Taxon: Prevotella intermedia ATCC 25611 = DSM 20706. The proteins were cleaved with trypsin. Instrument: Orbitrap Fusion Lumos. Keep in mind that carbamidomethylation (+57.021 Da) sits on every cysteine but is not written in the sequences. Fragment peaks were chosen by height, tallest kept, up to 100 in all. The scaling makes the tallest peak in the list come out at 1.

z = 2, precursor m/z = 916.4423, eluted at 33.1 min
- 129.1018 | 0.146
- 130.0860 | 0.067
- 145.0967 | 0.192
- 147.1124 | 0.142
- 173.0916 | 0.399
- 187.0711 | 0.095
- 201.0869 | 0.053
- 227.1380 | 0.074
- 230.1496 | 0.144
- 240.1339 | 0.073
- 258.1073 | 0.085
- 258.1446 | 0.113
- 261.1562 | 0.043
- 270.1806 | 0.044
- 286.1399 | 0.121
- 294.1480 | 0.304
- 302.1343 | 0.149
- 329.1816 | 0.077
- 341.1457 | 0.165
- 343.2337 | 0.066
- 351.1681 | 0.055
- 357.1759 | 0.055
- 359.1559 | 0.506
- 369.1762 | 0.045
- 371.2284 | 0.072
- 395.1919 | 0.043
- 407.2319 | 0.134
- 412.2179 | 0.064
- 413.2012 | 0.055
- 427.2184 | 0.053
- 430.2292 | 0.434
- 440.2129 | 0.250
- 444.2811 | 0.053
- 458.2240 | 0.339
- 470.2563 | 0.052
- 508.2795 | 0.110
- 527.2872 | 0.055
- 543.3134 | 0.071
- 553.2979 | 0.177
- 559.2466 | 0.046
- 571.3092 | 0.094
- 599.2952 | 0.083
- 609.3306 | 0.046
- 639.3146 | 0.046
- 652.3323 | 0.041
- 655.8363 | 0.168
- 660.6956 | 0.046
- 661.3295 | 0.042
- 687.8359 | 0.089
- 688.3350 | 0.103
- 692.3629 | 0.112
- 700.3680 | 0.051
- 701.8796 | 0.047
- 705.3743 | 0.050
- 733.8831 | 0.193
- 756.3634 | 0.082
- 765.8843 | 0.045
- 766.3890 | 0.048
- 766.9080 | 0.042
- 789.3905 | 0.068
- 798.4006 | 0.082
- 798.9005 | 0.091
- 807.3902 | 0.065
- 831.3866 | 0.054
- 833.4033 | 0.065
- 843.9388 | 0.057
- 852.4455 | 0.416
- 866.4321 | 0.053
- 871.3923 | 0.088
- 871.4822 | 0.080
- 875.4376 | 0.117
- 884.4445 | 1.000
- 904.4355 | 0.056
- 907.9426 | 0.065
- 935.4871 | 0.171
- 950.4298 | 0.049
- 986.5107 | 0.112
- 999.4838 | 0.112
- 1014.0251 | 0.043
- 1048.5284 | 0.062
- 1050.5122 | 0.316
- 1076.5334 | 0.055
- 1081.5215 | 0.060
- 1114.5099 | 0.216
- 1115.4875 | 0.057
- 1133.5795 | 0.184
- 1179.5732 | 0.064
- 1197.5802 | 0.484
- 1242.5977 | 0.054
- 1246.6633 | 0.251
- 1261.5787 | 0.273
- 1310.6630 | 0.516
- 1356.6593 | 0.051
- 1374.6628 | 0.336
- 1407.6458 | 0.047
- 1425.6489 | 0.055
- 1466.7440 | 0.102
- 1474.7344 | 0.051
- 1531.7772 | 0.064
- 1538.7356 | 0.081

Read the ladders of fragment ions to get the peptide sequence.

Neutral precursor mass: 1830.870 Da, from m/z 916.4423 at charge 2+.

The y-ion series, read from the C-terminus, with a start of 19.018 (water plus a proton):
y1 147.1124: +128.0946 = K
y2 294.1480: +147.0356 = M(+15.99)
y3 407.2319: +113.0839 = L/I
y4 508.2795: +101.0476 = T
y5 609.3306: +101.0511 = T
y6 756.3634: +147.0328 = M(+15.99)
y7 871.3923: +115.0289 = D
y8 999.4838: +128.0915 = K
y9 1114.5099: +115.0261 = D
y10 1261.5787: +147.0688 = F
y11 1374.6628: +113.0841 = L/I
Last y ion to whole peptide (MH+): 457.21 = a gap of unknown composition

b-ion series, N-terminus onward, starting at 1.007 (a proton):
b2 173.0916: +172.0843 = a gap that fits A + T (order open)
b3 302.1343: +129.0427 = E
b4 359.1559: +57.0216 = G
b5 458.2240: +99.0681 = V
b6 571.3092: +113.0852 = L/I
b8 833.4033: +262.0941 = a gap that fits D + F, or M + M (order open)
b10 1076.5334: +243.1301 = a gap that fits D + K, or R + S (order open)
b? 1425.6489: +349.1155 = a gap of unknown composition
b? 1538.7356: +113.0867 = L/I
From the final b ion to the whole peptide (MH+ minus water): 275.13 = a gap that fits F + Q, or K + M(+15.99) (order open)

So far the sequence reads <gap 172.0843>EGVLFDKDM(+15.99)TTLM(+15.99)K, with masses in place of the unread parts. Each L may be isoleucine.

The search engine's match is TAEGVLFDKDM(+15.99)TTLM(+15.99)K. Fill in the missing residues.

- TA: calculated 172.085, observed 172.0843
Calculated mass 1830.874 Da; observed 1830.870 Da.

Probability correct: 0.99
Annotation: y1-H2O 129.1018 | y1-NH3 130.0860 | a2 145.0967 | y1 147.1124 | b2 173.0916 | y2-CH4SO 230.1496 | internal AEG 258.1073 | internal GVL 270.1806 | internal EGV 286.1399 | y2 294.1480 | b3 302.1343 | b4-H2O 341.1457 | y3-CH4SO 343.2337 | internal AEGV 357.1759 | b4 359.1559 | y3 407.2319 | a5 430.2292 | b5-H2O 440.2129 | y4-CH4SO 444.2811 | b5 458.2240 | y4 508.2795 | a6 543.3134 | b6-H2O 553.2979 | b6 571.3092 | y5 609.3306 | y11-CH4SO++ 655.8363 | y11++ 687.8359 | y11++ isotope 688.3350 | y6-CH4SO 692.3629 | b7-H2O 700.3680 | y13-CH4SO++ 733.8831 | y6 756.3634 | y13++ 765.8843 | y13++ isotope 766.3890 | y7-CH4SO 807.3902 | b8 833.4033 | y7 871.3923 | parent-CH4SO++ 884.4445 | y8-CH4SO 935.4871 | y8 999.4838 | a10 1048.5284 | y9-CH4SO 1050.5122 | b10 1076.5334 | y9 1114.5099 | y10-CH4SO 1197.5802 | y10 1261.5787 | y11-CH4SO 1310.6630 | y11-H2O 1356.6593 | y11 1374.6628 | b13-H2O 1407.6458 | b13 1425.6489 | b14-CH4SO 1474.7344 | b14 1538.7356